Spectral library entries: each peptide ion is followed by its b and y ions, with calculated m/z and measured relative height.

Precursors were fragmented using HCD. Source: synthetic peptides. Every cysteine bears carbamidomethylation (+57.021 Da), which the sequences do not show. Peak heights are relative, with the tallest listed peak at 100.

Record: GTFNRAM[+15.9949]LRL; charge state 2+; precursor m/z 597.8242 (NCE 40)
576.289(100%) (b(5))
401.287(72%) (y(3))
288.203(72%) (y(2))
647.326(64%) (b(6))
159.076(63%) (b(2))
132.102(32%) (y(1))
794.361(29%) (b(7))
532.277(27%) (b(9)^2)
889.504(25%) (y(7))

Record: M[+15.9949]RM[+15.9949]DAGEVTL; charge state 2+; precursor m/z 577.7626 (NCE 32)
823.307(100%) (b(7))
233.150(56%) (y(2))
922.376(38%) (b(8))
412.157(16%) (b(7)^2)
694.265(14%) (b(6))
132.102(12%) (y(1))
512.215(9%) (b(9)^2)
637.243(9%) (b(5))
566.206(6%) (b(4))
1023.423(5%) (b(9))
347.636(3%) (b(6)^2)
461.691(2%) (b(8)^2)
319.125(1%) (b(5)^2)
332.218(1%) (y(3))

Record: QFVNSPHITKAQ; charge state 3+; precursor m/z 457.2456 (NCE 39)
147.076(100%) (y(1))
349.203(89%) (y(6)^2)
447.256(58%) (y(4))
397.730(52%) (y(7)^2)
560.340(43%) (y(5))
218.114(40%) (y(2))
346.208(31%) (y(3))
697.399(22%) (y(6))
794.452(12%) (y(7))
498.267(9%) (y(9)^2)
441.246(8%) (y(8)^2)
276.134(4%) (b(2))
547.801(2%) (y(10)^2)
375.203(2%) (b(3))
881.484(2%) (y(8))
995.527(2%) (y(9))
1024.521(1%) (b(9))

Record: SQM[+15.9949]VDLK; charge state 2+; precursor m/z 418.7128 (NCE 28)
260.197(100%) (y(2))
621.328(81%) (y(5))
216.098(51%) (b(2))
147.113(31%) (y(1))
474.292(26%) (y(4))
375.224(19%) (y(3))
363.133(19%) (b(3))
577.229(7%) (b(5))
462.202(3%) (b(4))
749.386(3%) (y(6))
311.167(1%) (y(5)^2)
690.313(1%) (b(6))

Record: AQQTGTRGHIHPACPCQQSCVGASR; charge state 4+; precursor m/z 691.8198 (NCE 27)
736.341(100%) (y(7))
758.365(84%) (b(14)^2)
390.210(75%) (y(4))
886.907(55%) (b(16)^2)
950.936(54%) (b(17)^2)
649.309(48%) (y(6))
864.399(47%) (y(8))
489.278(44%) (y(5))
676.979(34%) (b(18)^3)
634.293(27%) (b(17)^3)
594.305(26%) (b(11)^2)
705.990(23%) (b(19)^3)
678.350(22%) (b(13)^2)
505.913(19%) (b(14)^3)
992.458(17%) (y(9))
1014.966(17%) (b(18)^2)
200.103(13%) (b(2))
262.151(11%) (y(2))
625.274(11%) (y(11)^2)
1187.603(10%) (b(11))
368.674(10%) (y(7)^2)
855.725(9%) (y(23)^3)
1050.544(8%) (b(10))
333.188(8%) (y(3))
538.264(7%) (b(15)^3)
496.733(7%) (y(9)^2)
452.569(6%) (b(13)^3)